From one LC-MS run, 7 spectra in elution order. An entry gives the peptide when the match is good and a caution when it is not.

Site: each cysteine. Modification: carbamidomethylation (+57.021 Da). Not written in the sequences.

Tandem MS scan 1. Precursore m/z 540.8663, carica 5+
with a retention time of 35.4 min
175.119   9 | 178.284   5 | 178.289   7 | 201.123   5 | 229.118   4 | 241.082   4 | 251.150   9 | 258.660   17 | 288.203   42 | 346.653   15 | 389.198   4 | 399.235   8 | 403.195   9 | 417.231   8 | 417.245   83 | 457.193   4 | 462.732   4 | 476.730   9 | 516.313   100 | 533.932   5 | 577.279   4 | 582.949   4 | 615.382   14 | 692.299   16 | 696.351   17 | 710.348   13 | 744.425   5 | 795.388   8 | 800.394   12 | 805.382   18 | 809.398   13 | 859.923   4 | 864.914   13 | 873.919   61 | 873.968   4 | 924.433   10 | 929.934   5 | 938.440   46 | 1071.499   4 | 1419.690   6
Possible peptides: no confident match

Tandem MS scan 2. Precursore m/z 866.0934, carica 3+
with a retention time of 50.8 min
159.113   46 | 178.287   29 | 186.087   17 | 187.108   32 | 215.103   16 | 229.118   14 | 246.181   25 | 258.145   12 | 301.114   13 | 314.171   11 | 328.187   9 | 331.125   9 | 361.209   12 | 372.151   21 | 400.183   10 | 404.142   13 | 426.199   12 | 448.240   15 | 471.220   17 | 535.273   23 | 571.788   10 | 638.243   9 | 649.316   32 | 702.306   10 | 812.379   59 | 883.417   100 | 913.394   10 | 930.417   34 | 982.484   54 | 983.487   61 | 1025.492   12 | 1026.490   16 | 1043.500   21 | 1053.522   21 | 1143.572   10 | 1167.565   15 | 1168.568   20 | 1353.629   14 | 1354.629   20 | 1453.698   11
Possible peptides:
1. NEKEMSLLYQK(ac)FLYEFCRR (0.30)
2. NEK(ac)EMSLLYQKFLYEFCRR (0.20)
The doubt is over which residue is modified.
Labelled peaks (first sequence):
913.394,y6-NH3
930.417,y6
1025.492,y7-H2O
1026.490,y7-NH3
1043.500,y7
1053.522,b16++
1168.568,y17-NH3++

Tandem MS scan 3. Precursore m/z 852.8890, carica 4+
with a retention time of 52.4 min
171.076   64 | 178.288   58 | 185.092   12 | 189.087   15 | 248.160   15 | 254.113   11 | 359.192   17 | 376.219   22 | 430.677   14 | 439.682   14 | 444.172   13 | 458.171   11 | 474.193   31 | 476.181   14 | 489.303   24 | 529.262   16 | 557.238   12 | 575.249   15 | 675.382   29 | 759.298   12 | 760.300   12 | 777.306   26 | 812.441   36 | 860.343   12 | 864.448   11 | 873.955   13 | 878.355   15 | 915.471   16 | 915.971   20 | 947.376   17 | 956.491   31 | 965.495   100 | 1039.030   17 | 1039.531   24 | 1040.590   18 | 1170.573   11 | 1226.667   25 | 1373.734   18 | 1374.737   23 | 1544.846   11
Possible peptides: not identified

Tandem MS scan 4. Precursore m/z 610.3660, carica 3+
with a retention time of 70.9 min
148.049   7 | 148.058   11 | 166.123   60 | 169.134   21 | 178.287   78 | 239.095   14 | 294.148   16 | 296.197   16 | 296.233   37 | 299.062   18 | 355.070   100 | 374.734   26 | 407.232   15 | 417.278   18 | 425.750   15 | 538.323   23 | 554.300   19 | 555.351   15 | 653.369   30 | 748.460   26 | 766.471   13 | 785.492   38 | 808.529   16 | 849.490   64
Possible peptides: no peptide assigned

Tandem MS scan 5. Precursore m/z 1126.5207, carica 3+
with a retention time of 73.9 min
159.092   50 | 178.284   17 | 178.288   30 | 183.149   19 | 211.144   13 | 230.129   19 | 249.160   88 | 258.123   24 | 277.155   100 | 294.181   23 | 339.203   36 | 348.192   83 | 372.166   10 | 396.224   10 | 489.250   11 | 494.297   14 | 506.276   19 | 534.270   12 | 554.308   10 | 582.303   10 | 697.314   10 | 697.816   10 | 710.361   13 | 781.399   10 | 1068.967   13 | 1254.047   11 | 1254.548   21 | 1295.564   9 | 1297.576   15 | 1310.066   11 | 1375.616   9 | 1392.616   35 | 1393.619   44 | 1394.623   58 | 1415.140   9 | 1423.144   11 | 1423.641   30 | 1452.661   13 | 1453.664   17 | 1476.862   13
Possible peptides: none found

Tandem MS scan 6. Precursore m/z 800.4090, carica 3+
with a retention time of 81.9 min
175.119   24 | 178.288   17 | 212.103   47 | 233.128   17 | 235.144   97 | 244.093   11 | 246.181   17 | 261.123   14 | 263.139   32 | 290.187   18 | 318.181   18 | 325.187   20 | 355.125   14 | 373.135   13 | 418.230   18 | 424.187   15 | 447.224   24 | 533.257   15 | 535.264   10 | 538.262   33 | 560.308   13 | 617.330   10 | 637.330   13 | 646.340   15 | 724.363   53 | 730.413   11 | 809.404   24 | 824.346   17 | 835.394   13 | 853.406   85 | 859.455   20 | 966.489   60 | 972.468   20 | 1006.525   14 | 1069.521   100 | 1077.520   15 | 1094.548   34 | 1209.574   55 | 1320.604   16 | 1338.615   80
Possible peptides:
1. K(ac)FELGLEFPNLPYYIDGDVK (0.95)
Mods: acetylation on K1
Backbone bonds with an ion: 14 of 19
Labelled peaks:
246.181,y2
290.187,a2
318.181,b2
325.187,int PNL
418.230,y4
424.187,int PYY
447.224,b3
533.257,y5
535.264,y9++
560.308,b4
617.330,b5
646.340,y6
730.413,b6
809.404,y7
859.455,b7
972.468,y8
1006.525,b8
1069.521,y9
1077.520,b18++

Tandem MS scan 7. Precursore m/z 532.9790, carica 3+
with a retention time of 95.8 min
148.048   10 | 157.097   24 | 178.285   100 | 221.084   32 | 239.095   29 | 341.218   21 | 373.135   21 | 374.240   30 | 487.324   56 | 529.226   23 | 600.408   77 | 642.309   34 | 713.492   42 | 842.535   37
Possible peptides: unassigned

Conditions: Source species: Escherichia coli. The proteins had been digested by trypsin. The instrument used was Orbitrap Fusion Lumos.